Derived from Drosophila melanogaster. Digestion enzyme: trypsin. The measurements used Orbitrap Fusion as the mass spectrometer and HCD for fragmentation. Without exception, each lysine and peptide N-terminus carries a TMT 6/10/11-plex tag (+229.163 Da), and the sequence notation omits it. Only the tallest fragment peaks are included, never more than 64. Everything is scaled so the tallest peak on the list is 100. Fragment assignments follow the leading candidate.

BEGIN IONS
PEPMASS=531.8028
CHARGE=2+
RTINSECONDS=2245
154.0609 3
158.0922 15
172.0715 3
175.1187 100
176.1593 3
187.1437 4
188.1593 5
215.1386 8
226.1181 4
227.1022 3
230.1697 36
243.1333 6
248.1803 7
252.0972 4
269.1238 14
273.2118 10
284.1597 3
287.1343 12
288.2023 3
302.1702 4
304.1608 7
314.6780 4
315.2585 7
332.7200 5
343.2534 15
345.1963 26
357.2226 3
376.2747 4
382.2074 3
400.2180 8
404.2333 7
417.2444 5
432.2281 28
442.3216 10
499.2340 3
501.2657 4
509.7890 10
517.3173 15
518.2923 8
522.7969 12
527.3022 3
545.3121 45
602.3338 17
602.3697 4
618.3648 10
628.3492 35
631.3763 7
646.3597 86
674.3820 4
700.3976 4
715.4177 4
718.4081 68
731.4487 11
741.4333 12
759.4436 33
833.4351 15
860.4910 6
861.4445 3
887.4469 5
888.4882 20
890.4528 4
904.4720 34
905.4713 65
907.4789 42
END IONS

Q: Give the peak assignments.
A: 175.1187 -> y(1) +R, 304.1608 -> y(2) +E, 417.2444 -> y(3) +L, 518.2923 -> y(4) +T, 631.3763 -> y(5) +L, 718.4081 -> y(6) +S, 345.1963 -> b(1) +D, 432.2281 -> b(2) +S, 545.3121 -> b(3) +L, 646.3597 -> b(4) +T, 759.4436 -> b(5) +L, 888.4882 -> b(6) +E, 158.0922 -> y(1)-NH3, 287.1343 -> y(2)-NH3, 400.2180 -> y(3)-NH3, 501.2657 -> y(4)-NH3, 700.3976 -> y(6)-H2O, 527.3022 -> b(3)-H2O, 628.3492 -> b(4)-H2O, 741.4333 -> b(5)-H2O, 404.2333 -> a(2), 517.3173 -> a(3), 618.3648 -> a(4), 731.4487 -> a(5), 860.4910 -> a(6), 522.7969 -> precursor-H2O++, 187.1437 -> int. LT-CO, 215.1386 -> int. LT, 243.1333 -> int. LE, 284.1597 -> int. SLT-H2O, 302.1702 -> int. SLT, 230.1697 -> tag ion

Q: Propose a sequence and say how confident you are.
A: DSLTLER
Probability: 0.99